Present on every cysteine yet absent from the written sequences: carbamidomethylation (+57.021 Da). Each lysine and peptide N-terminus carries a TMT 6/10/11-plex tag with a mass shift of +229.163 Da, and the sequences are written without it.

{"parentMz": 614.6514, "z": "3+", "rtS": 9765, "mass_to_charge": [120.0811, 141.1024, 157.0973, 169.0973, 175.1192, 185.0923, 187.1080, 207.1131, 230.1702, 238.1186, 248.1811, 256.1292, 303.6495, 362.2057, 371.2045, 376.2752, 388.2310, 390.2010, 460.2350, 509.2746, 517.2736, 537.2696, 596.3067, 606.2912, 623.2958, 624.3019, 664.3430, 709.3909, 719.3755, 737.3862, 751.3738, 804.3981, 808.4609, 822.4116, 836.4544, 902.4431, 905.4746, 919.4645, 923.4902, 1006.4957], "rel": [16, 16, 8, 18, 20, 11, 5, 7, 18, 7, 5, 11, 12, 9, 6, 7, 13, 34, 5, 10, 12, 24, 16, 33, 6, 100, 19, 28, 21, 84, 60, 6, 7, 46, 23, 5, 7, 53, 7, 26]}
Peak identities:
624.3019 → b(3)
737.3862 → b(4)
751.3738 → y(6)
919.4645 → y(8)
822.4116 → y(7)
390.2010 → b(1)
606.2912 → b(3)-H2O
709.3909 → a(4)
1006.4957 → y(9)
537.2696 → b(2)
836.4544 → b(5)
719.3755 → b(4)-H2O
175.1192 → y(1)
664.3430 → y(5)
169.0973 → PA internal
230.1702 → whole tag
141.1024 → PA-CO internal
120.0811 → Imm-F
596.3067 → a(3)
388.2310 → y(3)
517.2736 → y(4)
185.0923 → SP internal
256.1292 → SPA internal
509.2746 → a(2)
362.2057 → a(1)
157.0973 → SP-CO internal
923.4902 → b(6)
238.1186 → SPA-H2O internal
905.4746 → b(6)-H2O
808.4609 → a(5)
371.2045 → y(3)-NH3
804.3981 → y(7)-H2O
187.1080 → VS internal
902.4431 → y(8)-NH3
460.2350 → y(8)++
Hits:
* CFSLVSPASFENVR: 0.99
Theoretical neutral mass: 1840.9345 Da
Mass error: -1.1 ppm
Explained intensity: 96%
Backbone bonds with an ion: 12 of 13
Neutral mass: 1840.932 Da
Termini: one end was not made by the enzyme

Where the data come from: The sample was obtained from Homo sapiens. Experimental condition: material: lung tissue; clinical group: never-smoker lung adenocarcinoma without EGFR or ALK alteration; extract: tryptic peptides, high-pH reversed-phase fraction, global proteome; fraction: 13. Cleaved with trypsin. Acquired on Q Exactive with HCD.